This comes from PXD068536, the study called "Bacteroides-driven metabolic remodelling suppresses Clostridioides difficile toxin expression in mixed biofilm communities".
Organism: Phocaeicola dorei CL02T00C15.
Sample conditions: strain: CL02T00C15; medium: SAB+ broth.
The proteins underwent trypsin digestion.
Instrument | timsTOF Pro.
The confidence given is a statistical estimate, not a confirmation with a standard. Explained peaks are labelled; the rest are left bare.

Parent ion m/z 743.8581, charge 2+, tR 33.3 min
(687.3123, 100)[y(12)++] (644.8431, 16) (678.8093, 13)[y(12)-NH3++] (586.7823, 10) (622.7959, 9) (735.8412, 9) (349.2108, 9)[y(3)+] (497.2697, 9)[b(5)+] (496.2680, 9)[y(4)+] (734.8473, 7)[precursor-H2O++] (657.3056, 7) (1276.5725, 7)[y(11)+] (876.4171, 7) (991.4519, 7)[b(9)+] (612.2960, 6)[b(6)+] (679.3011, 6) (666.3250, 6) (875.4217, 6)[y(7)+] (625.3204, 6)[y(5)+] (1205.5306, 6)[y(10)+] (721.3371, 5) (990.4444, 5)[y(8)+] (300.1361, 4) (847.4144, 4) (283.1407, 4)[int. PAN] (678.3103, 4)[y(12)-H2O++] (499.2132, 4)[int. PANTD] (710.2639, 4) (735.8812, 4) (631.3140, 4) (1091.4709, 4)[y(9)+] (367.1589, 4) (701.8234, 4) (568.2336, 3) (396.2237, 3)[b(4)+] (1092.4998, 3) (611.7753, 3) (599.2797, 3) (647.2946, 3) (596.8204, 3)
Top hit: IPANTDSYEFTTK (99%)
PTMs: none; Molecular formula: C66H99N15O24; Error: +2.0 ppm; Share of listed intensity explained: 63%; Backbone bonds with an ion: 9 of 12; Precursor neutral mass: 1485.702 Da; Residues whose order the peaks leave open: S7-Y8, T11-K13